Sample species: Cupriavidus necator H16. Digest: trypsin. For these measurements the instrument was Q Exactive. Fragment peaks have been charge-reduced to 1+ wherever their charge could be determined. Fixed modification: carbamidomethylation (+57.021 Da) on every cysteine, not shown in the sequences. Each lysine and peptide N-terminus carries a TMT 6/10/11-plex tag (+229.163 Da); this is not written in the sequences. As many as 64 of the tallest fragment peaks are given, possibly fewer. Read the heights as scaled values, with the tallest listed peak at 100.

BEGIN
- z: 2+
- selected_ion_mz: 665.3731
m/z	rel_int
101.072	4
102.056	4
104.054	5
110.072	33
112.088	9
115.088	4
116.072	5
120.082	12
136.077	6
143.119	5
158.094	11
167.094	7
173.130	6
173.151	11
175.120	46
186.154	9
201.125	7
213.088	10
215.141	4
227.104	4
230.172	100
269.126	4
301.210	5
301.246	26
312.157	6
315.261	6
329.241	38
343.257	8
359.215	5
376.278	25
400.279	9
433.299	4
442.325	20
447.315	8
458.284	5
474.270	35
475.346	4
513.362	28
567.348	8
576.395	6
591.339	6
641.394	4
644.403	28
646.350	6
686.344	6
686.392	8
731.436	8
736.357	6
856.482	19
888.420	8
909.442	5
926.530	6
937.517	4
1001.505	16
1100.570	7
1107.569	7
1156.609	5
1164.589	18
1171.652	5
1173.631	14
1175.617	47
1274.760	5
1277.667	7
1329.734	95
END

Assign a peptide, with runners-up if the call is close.
1. VLAMPDVAER [high, 99%]

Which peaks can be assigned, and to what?
230.172 (intact tag) | 175.120 (y1) | 329.241 (b1) | 474.270 (y4) | 644.403 (b4) | 513.362 (b3) | 301.246 (a1) | 442.325 (b2) | 856.482 (b6) | 1001.505 (y9) | 158.094 (y1-NH3) | 112.088 (imm(R-NH3)) | 888.420 (y8) | 312.157 (int. PDV) | 686.344 (y6) | 104.054 (imm(M)) | 102.056 (imm(E))

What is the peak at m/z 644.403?
m/z 644.403 is assigned as b4, that is, the first 4 residues (VLAM), charge 1+.

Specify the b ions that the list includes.
b1, b2, b3, b4 and b6.